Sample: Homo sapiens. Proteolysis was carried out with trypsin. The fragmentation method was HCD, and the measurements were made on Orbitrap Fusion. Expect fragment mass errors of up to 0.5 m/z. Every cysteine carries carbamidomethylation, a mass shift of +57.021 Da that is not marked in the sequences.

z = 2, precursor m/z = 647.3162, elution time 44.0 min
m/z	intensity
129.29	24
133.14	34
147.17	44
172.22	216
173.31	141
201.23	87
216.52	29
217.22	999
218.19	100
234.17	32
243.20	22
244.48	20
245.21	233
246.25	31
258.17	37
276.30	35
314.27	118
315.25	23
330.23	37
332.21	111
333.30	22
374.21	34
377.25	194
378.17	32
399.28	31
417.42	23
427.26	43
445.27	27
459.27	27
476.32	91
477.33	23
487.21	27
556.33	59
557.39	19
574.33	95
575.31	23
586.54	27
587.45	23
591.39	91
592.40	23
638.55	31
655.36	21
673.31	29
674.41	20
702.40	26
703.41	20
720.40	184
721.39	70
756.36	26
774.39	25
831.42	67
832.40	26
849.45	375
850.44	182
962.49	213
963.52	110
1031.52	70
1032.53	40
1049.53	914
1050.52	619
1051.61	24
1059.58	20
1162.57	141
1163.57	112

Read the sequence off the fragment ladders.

The precursor ion at m/z 647.3162 carries charge 2+, so its neutral mass is 1292.618 Da.

In the y series, reading runs from the C-terminus and begins at water plus a proton (19.018):
y1 147.17: +128.15 = K/Q
y2 276.30: +129.13 = E
y3 377.25: +100.95 = T
y4 476.32: +99.07 = V
y5 591.39: +115.07 = D
y6 720.40: +129.01 = E
y7 849.45: +129.05 = E
y8 962.49: +113.04 = L/I
y9 1049.53: +87.04 = S
y10 1162.57: +113.04 = L/I
Delta mass, final y ion to intact peptide (MH+): 131.06 = M

b ladder from the N-terminus, baseline proton = 1.007:
b2 245.21: +244.20 = perhaps D + E, or F + P, or L/I + M, or M(+15.99) + P (order unknown)
b3 332.21: +87.00 = S
b4 445.27: +113.06 = L/I
b5 574.33: +129.06 = E

Answer: the peptide is MLSLEEDVTEK, with calculated mass 1292.617 Da. Caveat: nothing in these steps tells L from I or K from Q.

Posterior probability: 99%
Fragment matches: 147.17 (y1), 217.22 (a2), 245.21 (b2), 258.17 (y2-H2O), 276.30 (y2), 314.27 (b3-H2O), 332.21 (b3), 377.25 (y3), 378.17 (y3 13C), 417.42 (a4), 427.26 (b4-H2O), 445.27 (b4), 459.27 (y4-NH3), 476.32 (y4), 477.33 (y4 13C), 556.33 (b5-H2O), 557.39 (b5-H2O 13C), 574.33 (b5), 575.31 (b5 13C), 591.39 (y5), 592.40 (y5 13C), 638.55 (parent-H2O²⁺), 702.40 (y6-H2O), 720.40 (y6), 721.39 (y6 13C), 831.42 (y7-H2O), 849.45 (y7), 850.44 (y7 13C), 962.49 (y8), 963.52 (y8 13C), 1031.52 (y9-H2O), 1049.53 (y9), 1050.52 (y9 13C), 1162.57 (y10), 1163.57 (y10 13C)